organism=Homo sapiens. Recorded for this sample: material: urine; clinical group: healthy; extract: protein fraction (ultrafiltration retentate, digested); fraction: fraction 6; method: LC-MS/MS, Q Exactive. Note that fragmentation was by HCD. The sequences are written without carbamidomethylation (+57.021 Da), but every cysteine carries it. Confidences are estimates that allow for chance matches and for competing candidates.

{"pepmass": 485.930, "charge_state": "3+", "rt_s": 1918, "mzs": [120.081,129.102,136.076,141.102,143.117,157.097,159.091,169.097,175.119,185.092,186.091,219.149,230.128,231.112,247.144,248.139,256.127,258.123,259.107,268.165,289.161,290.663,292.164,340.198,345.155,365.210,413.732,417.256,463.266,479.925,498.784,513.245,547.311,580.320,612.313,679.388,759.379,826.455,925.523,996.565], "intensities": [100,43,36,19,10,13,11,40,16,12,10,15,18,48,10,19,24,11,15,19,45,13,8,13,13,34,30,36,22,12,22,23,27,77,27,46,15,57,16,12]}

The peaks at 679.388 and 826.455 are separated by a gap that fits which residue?
For a gap of 147.067, the match is phenylalanine (F), with residue mass 147.068.

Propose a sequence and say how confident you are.
  QFSPAVFVYKGGR (99%)

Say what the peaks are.
120.08 (imm(F)), 136.08 (imm(Y)), 141.10 (internal PA-CO), 157.10 (internal SP-CO), 169.10 (internal PA), 175.12 (y1), 185.09 (internal SP), 219.15 (internal VF-CO), 247.14 (internal VF), 248.14 (a2), 256.13 (internal SPA), 258.12 (b2-H2O), 259.11 (b2-NH3), 268.17 (internal PAV), 289.16 (y3), 290.66 (y5++), 292.16 (internal YK), 340.20 (y6++), 345.16 (b3-H2O), 365.21 (y10+++), 413.73 (y7++), 417.26 (y4), 463.27 (y8++), 479.93 (prec-H2O+++), 498.78 (y9++), 513.25 (b5-H2O), 547.31 (y10++), 580.32 (y5), 612.31 (b6-H2O), 679.39 (y6), 759.38 (b7-H2O), 826.46 (y7), 925.52 (y8), 996.57 (y9)